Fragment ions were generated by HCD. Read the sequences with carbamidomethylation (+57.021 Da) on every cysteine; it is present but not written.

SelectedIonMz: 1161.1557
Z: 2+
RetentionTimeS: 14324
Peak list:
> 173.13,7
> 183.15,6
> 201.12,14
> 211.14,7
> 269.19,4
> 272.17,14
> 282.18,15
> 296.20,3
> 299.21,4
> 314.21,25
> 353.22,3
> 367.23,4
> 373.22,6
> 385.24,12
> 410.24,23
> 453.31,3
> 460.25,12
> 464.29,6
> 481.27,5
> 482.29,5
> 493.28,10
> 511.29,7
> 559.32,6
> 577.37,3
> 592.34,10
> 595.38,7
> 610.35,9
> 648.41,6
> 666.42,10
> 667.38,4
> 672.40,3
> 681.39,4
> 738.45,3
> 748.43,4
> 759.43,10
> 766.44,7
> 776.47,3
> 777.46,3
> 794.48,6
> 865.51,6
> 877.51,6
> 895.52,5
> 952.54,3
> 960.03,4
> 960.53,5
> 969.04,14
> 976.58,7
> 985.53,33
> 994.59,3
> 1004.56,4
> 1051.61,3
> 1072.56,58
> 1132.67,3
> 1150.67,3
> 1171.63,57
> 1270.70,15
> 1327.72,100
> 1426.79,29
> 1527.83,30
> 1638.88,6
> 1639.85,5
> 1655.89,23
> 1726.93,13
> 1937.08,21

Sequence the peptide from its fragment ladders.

Taking the precursor at m/z 1161.1557 with its charge of 2+, we get a neutral mass of 2320.297 Da.

y ions read from the C-terminal end; the starting point is water plus a proton (19.018):
y2 272.17: +253.15 = a gap that could be P + R
y3 373.22: +101.05 = T
y4 460.25: +87.03 = S
y5 559.32: +99.07 = V
y6 672.40: +113.08 = L/I
y7 759.43: +87.03 = S
y9 985.53: +226.10 = a gap that could be E + P
y10 1072.56: +87.03 = S
y11 1171.63: +99.07 = V
y12 1270.70: +99.07 = V
y13 1327.72: +57.02 = G
y14 1426.79: +99.07 = V
y15 1527.83: +101.04 = T
y16 1655.89: +128.06 = Q
y17 1726.93: +71.04 = A
y19 1937.08: +210.15 = a gap that could be L/I + P
From the last y ion to the intact peptide (MH+): 384.22 = residues left unassigned

The b ladder begins at 1.007 (a proton) and is read from the N-terminus:
b2 201.12: +200.11 = a gap that could be L/I + S, or T + V
b3 314.21: +113.09 = L/I
b4 385.24: +71.03 = A
b5 482.29: +97.05 = P
b6 595.38: +113.09 = L/I
b7 666.42: +71.04 = A
b8 794.48: +128.06 = Q
b9 895.52: +101.04 = T
b10 994.59: +99.07 = V
b11 1051.61: +57.02 = G
b12 1150.67: +99.06 = V

Together the steps give [200.11]LAPLAQTVGVVS[226.10]SLVST[253.15], with each open stretch written as its mass. Each L may be isoleucine.

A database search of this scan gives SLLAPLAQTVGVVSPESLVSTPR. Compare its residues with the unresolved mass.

SL weighs 200.116, for the gap of 200.11.
PE weighs 226.095, for the gap of 226.10.
PR weighs 253.154, for the gap of 253.15.
The whole peptide comes to 2320.300 Da, against 2320.297 measured.

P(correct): 99%
Annotated peaks: 1327.72 y13, 1072.56 y10, 1171.63 y11, 985.53 y9, 1527.83 y15, 1426.79 y14, 314.21 b3, 410.24 internal PLAQ, 1655.89 y16, 1937.08 y19, 282.18 internal LAP, 1270.70 y12, 201.12 b2, 272.17 y2, 969.04 y19^2, 1726.93 y17, 460.25 y4, 385.24 b4, 759.43 y7, 666.42 b7, 610.35 internal PLAQTV, 595.38 b6, 211.14 internal PL, 511.29 internal PLAQT, 976.58 b10-18, 173.13 a2, 183.15 internal PL-28, 373.22 y3, 464.29 b5-18, 559.32 y5, 1638.88 y16-17, 794.48 b8, 877.51 b9-18, 648.41 b7-18, 482.29 b5, 960.53 y19-18^2 isotope, 895.52 b9, 367.23 b4-18, 1004.56 y20^2, 960.03 y19-18^2, 994.59 b10, 1150.67 b12, 353.22 internal APLA, 1051.61 b11, 776.47 b8-18, 577.37 b6-18, 1132.67 b12-18, 296.20 b3-18, 672.40 y6